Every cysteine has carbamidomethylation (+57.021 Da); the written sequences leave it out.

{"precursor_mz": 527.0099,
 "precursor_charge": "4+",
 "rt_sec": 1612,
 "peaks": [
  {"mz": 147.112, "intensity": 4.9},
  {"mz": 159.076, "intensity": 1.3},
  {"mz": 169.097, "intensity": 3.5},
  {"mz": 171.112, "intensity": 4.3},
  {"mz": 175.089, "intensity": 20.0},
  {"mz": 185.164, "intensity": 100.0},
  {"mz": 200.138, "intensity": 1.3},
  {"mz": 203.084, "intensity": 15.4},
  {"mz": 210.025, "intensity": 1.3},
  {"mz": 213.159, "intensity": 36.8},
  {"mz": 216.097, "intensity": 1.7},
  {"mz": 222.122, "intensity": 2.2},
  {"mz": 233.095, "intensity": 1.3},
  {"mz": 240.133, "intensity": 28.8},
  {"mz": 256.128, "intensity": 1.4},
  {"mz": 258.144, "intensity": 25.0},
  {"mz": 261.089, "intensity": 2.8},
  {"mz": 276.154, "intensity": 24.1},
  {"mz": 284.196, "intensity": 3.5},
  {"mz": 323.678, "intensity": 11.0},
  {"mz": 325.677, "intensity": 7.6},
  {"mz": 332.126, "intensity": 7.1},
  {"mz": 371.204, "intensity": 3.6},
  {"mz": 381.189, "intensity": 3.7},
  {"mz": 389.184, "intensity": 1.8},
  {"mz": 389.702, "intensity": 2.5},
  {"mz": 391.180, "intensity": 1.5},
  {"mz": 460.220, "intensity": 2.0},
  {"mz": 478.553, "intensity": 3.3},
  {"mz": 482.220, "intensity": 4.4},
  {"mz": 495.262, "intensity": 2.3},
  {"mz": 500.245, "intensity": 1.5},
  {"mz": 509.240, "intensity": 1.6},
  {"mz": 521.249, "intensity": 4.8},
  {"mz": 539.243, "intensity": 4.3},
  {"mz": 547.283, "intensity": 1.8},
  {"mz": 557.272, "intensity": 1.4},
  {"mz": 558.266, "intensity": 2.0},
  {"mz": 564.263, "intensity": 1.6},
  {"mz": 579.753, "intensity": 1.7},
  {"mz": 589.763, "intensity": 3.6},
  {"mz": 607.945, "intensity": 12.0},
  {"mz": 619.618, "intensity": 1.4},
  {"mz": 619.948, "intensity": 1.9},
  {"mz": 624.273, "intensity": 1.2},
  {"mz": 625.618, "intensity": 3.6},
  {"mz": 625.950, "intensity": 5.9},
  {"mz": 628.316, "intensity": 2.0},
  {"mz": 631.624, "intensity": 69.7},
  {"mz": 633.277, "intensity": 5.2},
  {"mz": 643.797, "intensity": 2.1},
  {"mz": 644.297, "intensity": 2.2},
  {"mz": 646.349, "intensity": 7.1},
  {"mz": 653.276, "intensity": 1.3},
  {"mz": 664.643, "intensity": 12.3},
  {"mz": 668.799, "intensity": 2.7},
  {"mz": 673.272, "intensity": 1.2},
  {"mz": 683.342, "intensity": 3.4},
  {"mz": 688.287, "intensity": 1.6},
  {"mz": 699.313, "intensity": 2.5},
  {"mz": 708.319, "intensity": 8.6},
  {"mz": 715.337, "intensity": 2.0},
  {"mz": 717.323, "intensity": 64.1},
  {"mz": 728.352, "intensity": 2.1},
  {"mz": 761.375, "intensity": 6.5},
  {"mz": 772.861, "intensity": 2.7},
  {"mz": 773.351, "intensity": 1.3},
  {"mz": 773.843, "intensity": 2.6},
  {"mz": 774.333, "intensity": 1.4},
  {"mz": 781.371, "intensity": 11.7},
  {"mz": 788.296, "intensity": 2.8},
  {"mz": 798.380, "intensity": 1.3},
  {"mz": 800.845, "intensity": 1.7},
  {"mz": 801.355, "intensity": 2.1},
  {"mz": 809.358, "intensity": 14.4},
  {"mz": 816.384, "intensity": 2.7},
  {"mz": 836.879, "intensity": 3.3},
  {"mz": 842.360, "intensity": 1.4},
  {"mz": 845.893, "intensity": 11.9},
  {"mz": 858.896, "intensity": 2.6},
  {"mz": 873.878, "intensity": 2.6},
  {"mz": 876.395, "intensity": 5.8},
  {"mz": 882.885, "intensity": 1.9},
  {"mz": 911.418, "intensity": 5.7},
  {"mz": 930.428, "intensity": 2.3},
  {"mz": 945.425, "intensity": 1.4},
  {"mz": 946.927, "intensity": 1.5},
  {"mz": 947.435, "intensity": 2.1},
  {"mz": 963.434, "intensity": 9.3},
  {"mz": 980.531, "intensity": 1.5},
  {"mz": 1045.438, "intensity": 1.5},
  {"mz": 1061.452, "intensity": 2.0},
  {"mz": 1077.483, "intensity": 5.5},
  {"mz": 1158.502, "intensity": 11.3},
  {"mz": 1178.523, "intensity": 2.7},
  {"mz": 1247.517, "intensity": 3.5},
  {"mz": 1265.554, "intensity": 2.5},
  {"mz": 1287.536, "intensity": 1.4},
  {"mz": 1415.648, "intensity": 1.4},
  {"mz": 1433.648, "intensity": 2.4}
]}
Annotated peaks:
m/z 147.112: y1+ +K
m/z 276.154: y2+ +E
m/z 391.180: y3+ +D
m/z 547.283: y4+ +R
m/z 646.349: y5+ +V
m/z 323.678: y5++
m/z 761.375: y6+ +D
m/z 381.189: y6++
m/z 876.395: y7+ +D
m/z 963.434: y8+ +S
m/z 482.220: y8++
m/z 1077.483: y9+ +N
m/z 539.243: y9++
m/z 1178.523: y10+ +T
m/z 589.763: y10++
m/z 1265.554: y11+ +S
m/z 633.277: y11++
m/z 668.799: y12++ +A
m/z 1433.648: y13+ +P
m/z 717.323: y13++
m/z 478.553: y13+++
m/z 781.371: y14++ +K
m/z 521.249: y14+++
m/z 845.893: y15++ +E
m/z 564.263: y15+++
m/z 911.418: y16++ +M
m/z 607.945: y16+++
m/z 946.927: y17++ +A
m/z 631.624: y17+++
m/z 664.643: y18+++ +V
m/z 213.159: b2+ +LV
m/z 284.196: b3+ +A
m/z 258.144: y2-H2O+
m/z 945.425: y8-H2O+
m/z 624.273: y11-H2O++
m/z 708.319: y13-H2O++
m/z 772.861: y14-NH3++
m/z 185.164: a2+
m/z 159.076: int(AS)
m/z 169.097: int(PA)
m/z 171.112: int(VA)
m/z 175.089: int(AM-CO)
m/z 203.084: int(AM)
m/z 216.097: int(TN)
m/z 233.095: int(ME-CO)
m/z 256.128: int(PAS)
m/z 261.089: int(ME)
m/z 332.126: int(AME)
m/z 371.204: int(DVR)
m/z 389.184: int(MEK)
m/z 460.220: int(AMEK)
m/z 500.245: int(VRDE)
m/z 947.435: y17++ isotope
Possible sequences:
1. LVAMEKPASTNSDDVRDEK: 99%
Modified residues: none | Theoretical neutral mass: 2104.0106 Da | Precursor mass error: -0.1 ppm | Matched intensity: 78% | Backbone bonds with an ion: 18 of 18 | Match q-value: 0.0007 | From protein: Glucose-6-phosphate 1-dehydrogenase (G6PD, P11413) | Protein's organism: Homo sapiens | Peptide ends: one end was not made by the enzyme | Residues whose order the peaks leave open: none

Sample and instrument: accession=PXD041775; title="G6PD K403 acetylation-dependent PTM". The sample comes from Homo sapiens. Sample details: strain: HEK293T; material: immunoprecipitated Flag-tagged G6PD (gel band); extract: anti-Flag immunoprecipitation, in-gel tryptic digest. Peptides were produced with trypsin as the protease. Instrument: Q Exactive (fragmentation by HCD).